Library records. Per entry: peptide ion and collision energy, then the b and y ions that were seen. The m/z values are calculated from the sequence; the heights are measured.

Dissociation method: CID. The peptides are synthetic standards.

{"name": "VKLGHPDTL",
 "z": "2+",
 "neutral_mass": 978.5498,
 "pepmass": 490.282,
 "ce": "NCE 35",
 "ms2": {"228.17": [170, "b2"], "233.15": [140, "y2"], "341.25": [70, "b3"], "348.18": [20, "y3"], "374.21": [70, "b7^2"], "376.70": [40, "y7^2"], "398.28": [70, "b4"], "424.73": [300, "b8^2"], "440.75": [360, "y8^2"], "445.23": [609, "y4"], "535.34": [739, "b5"], "582.29": [80, "y5"], "632.39": [30, "b6"], "639.31": [180, "y6"], "747.41": [250, "b7"], "752.39": [999, "y7"], "848.46": [50, "b8"], "880.49": [40, "y8"]}}

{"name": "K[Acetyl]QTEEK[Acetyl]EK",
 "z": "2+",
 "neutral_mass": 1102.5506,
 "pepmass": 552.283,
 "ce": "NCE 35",
 "ms2": {"265.13": [20, "b4^2"], "276.16": [40, "y2"], "299.17": [340, "b2"], "400.22": [80, "b3"], "414.71": [90, "b6^2"], "446.26": [100, "y3"], "467.23": [30, "y7^2"], "479.23": [60, "b7^2"], "529.26": [120, "b4"], "575.30": [100, "y4"], "658.30": [50, "b5"], "704.35": [170, "y5"], "805.39": [999, "y6"], "828.41": [40, "b6"], "933.45": [70, "y7"], "957.45": [140, "b7"]}}

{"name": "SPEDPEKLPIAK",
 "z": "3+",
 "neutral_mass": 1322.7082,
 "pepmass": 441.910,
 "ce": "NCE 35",
 "ms2": {"147.11": [29, "y1"], "185.09": [86, "b2"], "214.65": [43, "y4^2"], "218.15": [43, "y2"], "271.19": [29, "y5^2"], "314.13": [43, "b3"], "331.23": [14, "y3"], "335.24": [29, "y6^2"], "392.18": [43, "b7^2"], "399.76": [29, "y7^2"], "428.29": [300, "y4"], "429.16": [927, "b4"], "448.28": [742, "y8^2"], "448.72": [457, "b8^2"], "497.25": [29, "b9^2"], "505.80": [128, "y9^2"], "541.37": [143, "y5"], "553.79": [43, "b10^2"], "570.32": [999, "y10^2"], "589.31": [100, "b11^2"], "618.85": [713, "y11^2"], "655.26": [57, "b6"], "669.47": [171, "y6"], "783.35": [43, "b7"], "798.51": [43, "y7"], "896.44": [29, "b8"]}}

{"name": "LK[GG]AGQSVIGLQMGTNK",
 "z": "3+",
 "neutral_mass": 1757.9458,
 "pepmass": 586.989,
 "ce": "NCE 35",
 "ms2": {"242.65": [148, "b4^2"], "261.16": [261, "y2"], "275.64": [11, "y5^2"], "306.68": [11, "b5^2"], "339.67": [148, "y6^2"], "350.19": [57, "b6^2"], "356.23": [170, "b2"], "362.20": [431, "y3"], "396.21": [102, "y7^2"], "399.73": [511, "b7^2"], "419.22": [829, "y4"], "424.72": [250, "y8^2"], "427.27": [114, "b3"], "456.27": [920, "b8^2"], "481.26": [783, "y9^2"], "484.29": [352, "b4"], "530.79": [443, "y10^2"], "541.32": [659, "b10^2"], "550.27": [852, "y5"], "574.31": [341, "y11^2"], "605.35": [488, "b11^2"], "612.35": [170, "b5"], "638.34": [761, "y12^2"], "666.85": [79, "y13^2"], "670.87": [931, "b12^2"], "678.32": [488, "y6"], "699.38": [602, "b6"], "702.37": [136, "y14^2"], "749.91": [363, "b14^2"], "791.41": [284, "y7"], "798.45": [999, "b7"], "806.93": [488, "b15^2"], "823.44": [159, "y15^2"], "848.43": [908, "y8"], "911.53": [318, "b8"], "961.51": [375, "y9"], "968.55": [125, "b9"], "1081.64": [34, "b10"]}}

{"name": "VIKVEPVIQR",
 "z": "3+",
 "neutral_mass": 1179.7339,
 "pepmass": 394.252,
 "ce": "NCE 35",
 "ms2": {"171.13": [10, "b3^2"], "175.12": [110, "y1"], "208.63": [190, "y3^2"], "213.16": [200, "b2"], "285.19": [60, "b5^2"], "303.18": [270, "y2"], "306.70": [280, "y5^2"], "333.71": [260, "b6^2"], "341.25": [10, "b3"], "371.22": [40, "y6^2"], "383.25": [649, "b7^2"], "416.26": [999, "y3"], "439.79": [100, "b8^2"], "440.32": [70, "b4"], "484.80": [519, "y8^2"], "503.82": [70, "b9^2"], "515.33": [70, "y4"], "541.34": [230, "y9^2"], "569.37": [120, "b5"], "612.38": [60, "y5"], "666.42": [90, "b6"], "765.49": [130, "b7"]}}